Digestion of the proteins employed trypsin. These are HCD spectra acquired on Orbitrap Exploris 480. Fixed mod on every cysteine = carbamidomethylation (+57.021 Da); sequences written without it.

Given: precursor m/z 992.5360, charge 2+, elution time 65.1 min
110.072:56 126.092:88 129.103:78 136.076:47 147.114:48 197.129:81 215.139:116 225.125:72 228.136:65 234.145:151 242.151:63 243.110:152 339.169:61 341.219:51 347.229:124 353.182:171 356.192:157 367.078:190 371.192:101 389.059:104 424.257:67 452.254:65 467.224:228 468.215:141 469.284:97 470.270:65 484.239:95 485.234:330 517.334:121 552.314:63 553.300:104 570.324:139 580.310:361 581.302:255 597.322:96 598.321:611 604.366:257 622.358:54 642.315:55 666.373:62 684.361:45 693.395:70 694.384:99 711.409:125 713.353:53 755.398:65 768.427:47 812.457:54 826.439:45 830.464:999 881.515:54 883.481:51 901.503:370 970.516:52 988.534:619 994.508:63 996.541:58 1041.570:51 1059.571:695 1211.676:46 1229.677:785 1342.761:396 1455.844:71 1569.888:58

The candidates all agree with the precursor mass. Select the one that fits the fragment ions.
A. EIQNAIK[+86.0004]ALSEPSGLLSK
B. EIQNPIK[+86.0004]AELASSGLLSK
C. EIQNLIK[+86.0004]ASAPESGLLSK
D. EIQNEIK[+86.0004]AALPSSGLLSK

Chosen: C (EIQNLIK[+86.0004]ASAPESGLLSK).

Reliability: very strong
Assigned peaks: y1-H2O at 129.103 | y1 at 147.114 | a2 at 215.139 | b2-H2O at 225.125 | int. NL at 228.136 | y2 at 234.145 | int. IQ at 242.151 | int. QN at 243.110 | int. NLI at 341.219 | y3 at 347.229 | b3-H2O at 353.182 | int. IQN at 356.192 | b3 at 371.192 | b4-H2O at 467.224 | b4-NH3 at 468.215 | int. PESGL at 484.239 | b4 at 485.234 | y5 at 517.334 | a5 at 570.324 | b5-H2O at 580.310 | b5-NH3 at 581.302 | int. PESGLL at 597.322 | b5 at 598.321 | y6 at 604.366 | b6-H2O at 693.395 | b6-NH3 at 694.384 | b6 at 711.409 | y8-H2O at 812.457 | y8 at 830.464 | y9-H2O at 883.481 | y9 at 901.503 | y10-H2O at 970.516 | y10 at 988.534 | b8 at 996.541 | y11-H2O at 1041.570 | y11 at 1059.571